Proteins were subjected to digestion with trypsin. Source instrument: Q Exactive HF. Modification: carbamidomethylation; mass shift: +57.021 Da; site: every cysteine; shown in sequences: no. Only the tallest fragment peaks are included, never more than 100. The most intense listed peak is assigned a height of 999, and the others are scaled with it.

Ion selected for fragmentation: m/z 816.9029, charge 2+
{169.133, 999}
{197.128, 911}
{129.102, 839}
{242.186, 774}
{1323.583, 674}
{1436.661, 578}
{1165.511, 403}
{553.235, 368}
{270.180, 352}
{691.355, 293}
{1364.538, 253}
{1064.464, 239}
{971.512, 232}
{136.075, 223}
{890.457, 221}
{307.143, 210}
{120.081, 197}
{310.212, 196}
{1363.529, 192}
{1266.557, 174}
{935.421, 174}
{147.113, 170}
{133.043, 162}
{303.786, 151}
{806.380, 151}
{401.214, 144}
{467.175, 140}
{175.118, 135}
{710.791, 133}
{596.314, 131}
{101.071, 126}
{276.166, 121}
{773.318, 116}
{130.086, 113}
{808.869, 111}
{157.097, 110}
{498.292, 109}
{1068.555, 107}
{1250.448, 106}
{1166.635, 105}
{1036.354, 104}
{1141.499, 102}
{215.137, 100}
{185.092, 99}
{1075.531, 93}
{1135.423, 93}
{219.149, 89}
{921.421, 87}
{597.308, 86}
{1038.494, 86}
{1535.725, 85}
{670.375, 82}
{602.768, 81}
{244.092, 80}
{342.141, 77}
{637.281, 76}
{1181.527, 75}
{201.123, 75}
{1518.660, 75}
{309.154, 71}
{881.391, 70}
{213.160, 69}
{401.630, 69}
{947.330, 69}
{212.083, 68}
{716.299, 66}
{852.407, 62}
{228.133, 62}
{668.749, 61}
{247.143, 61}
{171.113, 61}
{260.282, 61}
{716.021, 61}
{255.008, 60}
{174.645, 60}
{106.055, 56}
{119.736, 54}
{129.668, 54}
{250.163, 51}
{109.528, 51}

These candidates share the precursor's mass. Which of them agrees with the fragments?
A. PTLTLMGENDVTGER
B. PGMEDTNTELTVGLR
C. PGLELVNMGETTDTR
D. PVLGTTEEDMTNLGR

D: PVLGTTEEDMTNLGR.

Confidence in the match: confident
Interpreted peaks: 169.133: a2+ | 175.118: y1+ | 197.128: b2+ | 270.180: VLG internal | 310.212: b3+ | 691.355: y6+ | 806.380: y7+ | 935.421: y8+ | 1064.464: y9+ | 1165.511: y10+ | 1266.557: y11+ | 1323.583: y12+ | 1436.661: y13+ | 1535.725: y14+